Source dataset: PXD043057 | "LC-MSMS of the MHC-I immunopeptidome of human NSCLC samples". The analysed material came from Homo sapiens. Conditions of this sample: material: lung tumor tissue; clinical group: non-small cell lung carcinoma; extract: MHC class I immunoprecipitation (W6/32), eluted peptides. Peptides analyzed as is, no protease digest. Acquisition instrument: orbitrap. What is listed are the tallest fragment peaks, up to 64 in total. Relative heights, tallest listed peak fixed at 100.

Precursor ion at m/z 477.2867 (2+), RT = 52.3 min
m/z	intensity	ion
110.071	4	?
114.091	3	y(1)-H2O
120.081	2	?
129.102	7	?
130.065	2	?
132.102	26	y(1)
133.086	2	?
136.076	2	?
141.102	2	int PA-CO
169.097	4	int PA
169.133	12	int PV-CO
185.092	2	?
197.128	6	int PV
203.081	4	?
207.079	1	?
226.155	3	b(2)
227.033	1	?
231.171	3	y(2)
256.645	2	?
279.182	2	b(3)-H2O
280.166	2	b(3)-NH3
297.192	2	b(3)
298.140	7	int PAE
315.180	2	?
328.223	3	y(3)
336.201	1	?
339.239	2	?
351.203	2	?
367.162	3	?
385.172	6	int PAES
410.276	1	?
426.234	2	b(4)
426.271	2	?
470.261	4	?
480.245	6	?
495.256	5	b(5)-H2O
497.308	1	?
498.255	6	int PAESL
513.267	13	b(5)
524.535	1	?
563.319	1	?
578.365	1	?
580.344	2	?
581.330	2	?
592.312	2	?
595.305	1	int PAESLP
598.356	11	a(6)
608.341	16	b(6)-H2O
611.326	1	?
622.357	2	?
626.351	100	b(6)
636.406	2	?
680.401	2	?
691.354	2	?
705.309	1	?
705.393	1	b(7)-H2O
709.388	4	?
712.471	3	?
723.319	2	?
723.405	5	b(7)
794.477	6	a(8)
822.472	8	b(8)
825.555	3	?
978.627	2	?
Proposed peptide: KPAESLPVI
Match probability: 99%
Modifications: none; Calculated mass: 952.5593 Da; Explained intensity: 75%; Source protein: Sphingosine-1-phosphate phosphatase 2 (SGPP2, Q8IWX5); Position in protein: 302-310; Residues whose order the peaks leave open: K1-P2